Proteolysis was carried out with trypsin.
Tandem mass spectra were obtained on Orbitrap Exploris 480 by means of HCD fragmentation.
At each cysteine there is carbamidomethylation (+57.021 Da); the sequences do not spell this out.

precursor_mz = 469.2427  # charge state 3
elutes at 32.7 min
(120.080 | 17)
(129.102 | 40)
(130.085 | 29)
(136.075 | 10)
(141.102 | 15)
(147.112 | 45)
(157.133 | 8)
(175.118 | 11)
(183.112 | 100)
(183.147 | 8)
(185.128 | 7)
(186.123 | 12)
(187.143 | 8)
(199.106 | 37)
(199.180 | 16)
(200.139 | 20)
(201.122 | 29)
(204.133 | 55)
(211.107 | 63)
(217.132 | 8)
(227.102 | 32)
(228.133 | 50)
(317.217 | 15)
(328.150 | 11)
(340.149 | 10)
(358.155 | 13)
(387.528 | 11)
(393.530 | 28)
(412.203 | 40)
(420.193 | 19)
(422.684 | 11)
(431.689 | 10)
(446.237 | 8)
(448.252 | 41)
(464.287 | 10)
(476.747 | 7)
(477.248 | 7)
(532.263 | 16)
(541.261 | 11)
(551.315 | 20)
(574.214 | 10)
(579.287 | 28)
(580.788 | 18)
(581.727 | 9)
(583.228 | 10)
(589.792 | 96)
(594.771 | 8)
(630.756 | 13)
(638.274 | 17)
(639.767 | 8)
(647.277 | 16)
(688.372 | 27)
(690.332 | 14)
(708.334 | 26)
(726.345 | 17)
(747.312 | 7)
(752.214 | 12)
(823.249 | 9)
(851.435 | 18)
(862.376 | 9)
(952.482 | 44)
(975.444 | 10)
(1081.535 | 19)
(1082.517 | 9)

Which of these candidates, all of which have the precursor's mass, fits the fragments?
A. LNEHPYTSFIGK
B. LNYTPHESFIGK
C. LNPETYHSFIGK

Best fit: C

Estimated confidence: 0.99
Peak identities: 147.112 = y1 | 204.133 = y2 | 317.217 = y3 | 464.287 = y4 | 551.315 = y5 | 688.372 = y6 | 851.435 = y7 | 952.482 = y8 | 476.747 = y8 2+ | 1081.535 = y9 | 541.261 = y9 2+ | 589.792 = y10 2+ | 393.530 = y10 3+ | 228.133 = b2 | 129.102 = y1-H2O | 130.085 = y1-NH3 | 186.123 = y2-H2O | 532.263 = y9-H2O 2+ | 580.788 = y10-H2O 2+ | 211.107 = b2-NH3 | 200.139 = a2 | 199.106 = internal PE-CO | 227.102 = internal PE | 328.150 = internal PET | 120.080 = F immonium | 136.075 = Y immonium | 477.248 = y8 2+ 13C